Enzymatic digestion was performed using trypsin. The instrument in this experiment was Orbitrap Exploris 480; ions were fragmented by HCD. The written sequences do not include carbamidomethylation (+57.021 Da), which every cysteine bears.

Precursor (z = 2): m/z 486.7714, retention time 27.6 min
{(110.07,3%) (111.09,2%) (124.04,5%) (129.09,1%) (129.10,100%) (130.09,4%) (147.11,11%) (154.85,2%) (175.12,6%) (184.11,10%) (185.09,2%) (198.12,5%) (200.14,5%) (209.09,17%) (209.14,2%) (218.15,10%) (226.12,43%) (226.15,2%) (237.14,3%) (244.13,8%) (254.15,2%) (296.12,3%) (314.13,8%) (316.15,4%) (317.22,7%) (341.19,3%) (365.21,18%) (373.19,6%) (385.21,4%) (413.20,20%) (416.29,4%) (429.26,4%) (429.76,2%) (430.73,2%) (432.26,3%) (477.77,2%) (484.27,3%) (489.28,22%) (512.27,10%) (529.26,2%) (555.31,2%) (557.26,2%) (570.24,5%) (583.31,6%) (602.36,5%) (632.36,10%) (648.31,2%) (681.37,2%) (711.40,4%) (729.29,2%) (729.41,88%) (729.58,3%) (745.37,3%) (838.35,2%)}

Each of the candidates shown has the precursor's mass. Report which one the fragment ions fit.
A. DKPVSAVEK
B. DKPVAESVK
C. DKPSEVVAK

C, namely DKPSEVVAK. b and y ions that find a matching peak: 7 for A, 7 for B and 11 for C.

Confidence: almost certain, 99%
Peak labels: 147.11 y1 | 218.15 y2 | 317.22 y3 | 416.29 y4 | 632.36 y6 | 729.41 y7 | 365.21 y7^2 | 429.26 y8^2 | 244.13 b2 | 341.19 b3 | 557.26 b5 | 129.10 y1-18 | 130.09 y1-17 | 200.14 y2-18 | 711.40 y7-18 | 226.12 b2-18 | 477.77 prec-18^2 | 185.09 internal PS | 296.12 internal PSE-18 | 314.13 internal PSE | 316.15 internal SEV | 413.20 internal PSEV | 512.27 internal PSEVV | 583.31 internal PSEVVA